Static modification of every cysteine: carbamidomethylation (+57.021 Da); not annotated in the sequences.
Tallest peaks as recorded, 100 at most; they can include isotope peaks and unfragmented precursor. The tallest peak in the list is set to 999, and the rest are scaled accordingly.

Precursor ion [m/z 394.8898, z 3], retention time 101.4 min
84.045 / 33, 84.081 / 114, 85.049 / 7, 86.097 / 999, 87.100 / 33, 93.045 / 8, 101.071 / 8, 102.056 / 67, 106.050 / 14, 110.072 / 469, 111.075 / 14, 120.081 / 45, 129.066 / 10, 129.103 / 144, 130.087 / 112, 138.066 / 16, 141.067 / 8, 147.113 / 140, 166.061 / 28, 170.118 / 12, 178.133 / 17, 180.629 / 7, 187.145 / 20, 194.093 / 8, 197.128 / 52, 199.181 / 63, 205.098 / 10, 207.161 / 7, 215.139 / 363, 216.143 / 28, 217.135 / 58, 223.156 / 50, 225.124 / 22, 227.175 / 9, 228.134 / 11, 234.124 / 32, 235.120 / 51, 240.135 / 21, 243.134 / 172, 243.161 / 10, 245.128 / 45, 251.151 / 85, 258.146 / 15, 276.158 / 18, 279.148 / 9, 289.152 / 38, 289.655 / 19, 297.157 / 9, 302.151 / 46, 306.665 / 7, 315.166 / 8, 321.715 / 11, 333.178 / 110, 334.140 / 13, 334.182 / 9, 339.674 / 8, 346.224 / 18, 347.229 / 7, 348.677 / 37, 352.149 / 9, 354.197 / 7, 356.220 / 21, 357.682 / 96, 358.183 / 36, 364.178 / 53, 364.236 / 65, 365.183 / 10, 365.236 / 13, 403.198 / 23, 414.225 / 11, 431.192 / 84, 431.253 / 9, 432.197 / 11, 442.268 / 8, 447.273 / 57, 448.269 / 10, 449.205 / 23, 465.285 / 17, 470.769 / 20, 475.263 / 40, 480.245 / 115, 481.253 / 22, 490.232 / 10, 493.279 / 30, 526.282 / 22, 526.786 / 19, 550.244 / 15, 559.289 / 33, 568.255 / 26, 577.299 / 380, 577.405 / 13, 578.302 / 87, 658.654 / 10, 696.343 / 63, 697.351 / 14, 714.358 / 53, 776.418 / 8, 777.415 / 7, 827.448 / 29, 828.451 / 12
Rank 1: IELLHPFGEK
ID confidence: secure, 99%
PTMs: none | Chemical formula: C56H87N13O15 | Bond coverage: 8 of 9 | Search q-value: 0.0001 | Protein match: Methylmalonyl-CoA epimerase, mitochondrial (mce-1, G5EEG4) | Species: Caenorhabditis elegans | Order taken from the database: I1-E2
Annotated peaks:
- imm E-H2O, 84.05
- imm K-NH3, 84.08
- imm E-H2O isotope, 85.05
- imm L/I, 86.10
- imm L/I isotope, 87.10
- imm E, 102.06
- imm H, 110.07
- imm H isotope, 111.08
- imm F, 120.08
- y1-H2O, 129.10
- y1-NH3, 130.09
- y1, 147.11
- int LL-CO, 199.18
- int FG, 205.10
- a2, 215.14
- a2 isotope, 216.14
- int PF-CO, 217.14
- int LH-CO, 223.16
- b2-H2O, 225.12
- int LL, 227.18
- int HP, 235.12
- b2, 243.13
- int PF, 245.13
- int LH, 251.15
- y2-H2O, 258.15
- y2, 276.16
- y5++, 289.15
- y5++ isotope, 289.66
- int PFG, 302.15
- y3-H2O, 315.17
- y3, 333.18
- int FGE, 334.14
- y3 isotope, 334.18
- y6-H2O++, 348.68
- b3, 356.22
- y6++, 357.68
- y6++ isotope, 358.18
- int LLH, 364.24
- int LLH isotope, 365.24
- y7++, 414.23
- int PFGE, 431.19
- int PFGE isotope, 432.20
- y8++, 470.77
- y4, 480.25
- y4 isotope, 481.25
- int ELLH, 493.28
- y9-H2O++, 526.28
- y9-H2O++ isotope, 526.79
- y5-H2O, 559.29
- y5, 577.30
- y5 isotope, 578.30
- y6-H2O, 696.34
- y6-H2O isotope, 697.35
- y6, 714.36
- y7, 827.45
- y7 isotope, 828.45

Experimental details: The study's record names Caenorhabditis elegans and Homo sapiens. Cleavage enzyme: trypsin. Mass spectrometer: Q Exactive HF. Fragmentation method: HCD.